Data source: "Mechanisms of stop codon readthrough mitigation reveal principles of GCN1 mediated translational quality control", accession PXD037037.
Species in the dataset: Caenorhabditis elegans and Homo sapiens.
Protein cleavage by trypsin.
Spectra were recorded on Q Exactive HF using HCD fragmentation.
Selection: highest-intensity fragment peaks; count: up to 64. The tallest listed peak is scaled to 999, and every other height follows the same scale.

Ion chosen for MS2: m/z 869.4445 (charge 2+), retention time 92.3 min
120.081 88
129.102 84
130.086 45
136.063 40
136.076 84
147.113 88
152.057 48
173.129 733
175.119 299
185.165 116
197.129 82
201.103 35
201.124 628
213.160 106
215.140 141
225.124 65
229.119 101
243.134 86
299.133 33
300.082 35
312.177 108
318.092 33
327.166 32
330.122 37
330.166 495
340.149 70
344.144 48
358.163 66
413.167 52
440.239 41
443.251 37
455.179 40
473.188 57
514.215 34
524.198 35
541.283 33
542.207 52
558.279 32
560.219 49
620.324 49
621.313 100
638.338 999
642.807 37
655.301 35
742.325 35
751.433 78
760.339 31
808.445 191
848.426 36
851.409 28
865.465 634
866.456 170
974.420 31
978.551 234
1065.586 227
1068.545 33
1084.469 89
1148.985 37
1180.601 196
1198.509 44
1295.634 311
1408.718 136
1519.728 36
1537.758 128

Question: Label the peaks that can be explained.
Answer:
175.12 → y1 +R
312.18 → y2 +H
440.24 → y3 +Q
541.28 → y4 +T
638.34 → y5 +P
808.45 → y7 +GI
865.47 → y8 +G
978.55 → y9 +L
1065.59 → y10 +S
1180.60 → y11 +D
1295.63 → y12 +D
1408.72 → y13 +I
1537.76 → y14 +E
201.12 → b2 +TV
330.17 → b3 +E
443.25 → b4 +I
558.28 → b5 +D
760.34 → b7 +DS
620.32 → y5-H2O
621.31 → y5-NH3
655.30 → b6-H2O
742.33 → b7-H2O
173.13 → a2
215.14 → internal EI-CO
225.12 → internal EI-H2O
229.12 → internal VE
243.13 → internal EI
300.08 → internal DDS-H2O
318.09 → internal DDS
327.17 → internal PTQ
340.15 → internal EID-H2O
344.14 → internal IDD
358.16 → internal EID
473.19 → internal EIDD

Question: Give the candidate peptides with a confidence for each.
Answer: TVEIDDSLGGIPTQHR - 99%